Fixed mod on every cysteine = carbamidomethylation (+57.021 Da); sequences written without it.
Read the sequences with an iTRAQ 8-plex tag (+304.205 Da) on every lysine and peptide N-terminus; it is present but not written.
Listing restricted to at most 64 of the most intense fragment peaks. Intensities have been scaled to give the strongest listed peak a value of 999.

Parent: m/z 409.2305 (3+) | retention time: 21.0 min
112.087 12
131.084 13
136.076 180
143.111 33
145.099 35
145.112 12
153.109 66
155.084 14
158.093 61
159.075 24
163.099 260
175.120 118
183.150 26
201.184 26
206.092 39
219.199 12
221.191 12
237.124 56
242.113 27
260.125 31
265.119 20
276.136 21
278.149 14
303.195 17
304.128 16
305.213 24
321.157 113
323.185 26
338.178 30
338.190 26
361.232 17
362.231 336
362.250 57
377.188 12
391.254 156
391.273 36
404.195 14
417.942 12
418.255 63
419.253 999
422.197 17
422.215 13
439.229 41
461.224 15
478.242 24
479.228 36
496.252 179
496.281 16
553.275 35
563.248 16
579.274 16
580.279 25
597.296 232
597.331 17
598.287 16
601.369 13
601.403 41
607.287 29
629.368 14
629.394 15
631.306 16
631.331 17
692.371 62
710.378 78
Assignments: 175.120 y1 +R, 338.178 y2 +Y, 439.229 y3 +T, 496.252 y4 +G, 597.296 y5 +T, 710.378 y6 +L, 362.231 b1 +G, 419.253 b2 +G, 629.394 b4 +PL, 158.093 y1-NH3, 321.157 y2-NH3, 422.197 y3-NH3, 478.242 y4-H2O, 479.228 y4-NH3, 580.279 y5-NH3, 692.371 y6-H2O, 391.254 a2, 159.075 int TG, 237.124 int TY-CO, 242.113 int TGT-H2O, 260.125 int TGT, 265.119 int TY, 112.087 imm R-NH3, 136.076 imm Y, 305.213 tag ion
Candidate: GGPLTGTYR (firm)
Molecular formula: C47[13C]7H88N15[15N]O16
Error: -5.9 ppm
Share of listed intensity explained: 71%
Backbone bonds with an ion: 8 of 8
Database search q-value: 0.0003
From protein: Carbonic anhydrase (CA2, A0ABI7XXQ5)
Residues the ladder does not order: none

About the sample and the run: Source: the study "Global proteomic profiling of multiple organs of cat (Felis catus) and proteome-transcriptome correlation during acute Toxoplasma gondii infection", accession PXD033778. Taxon: Felis catus. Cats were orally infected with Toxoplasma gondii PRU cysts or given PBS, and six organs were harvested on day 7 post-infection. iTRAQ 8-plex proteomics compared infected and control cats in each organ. The proteins were cleaved with trypsin. Instrument of acquisition: TripleTOF 5600.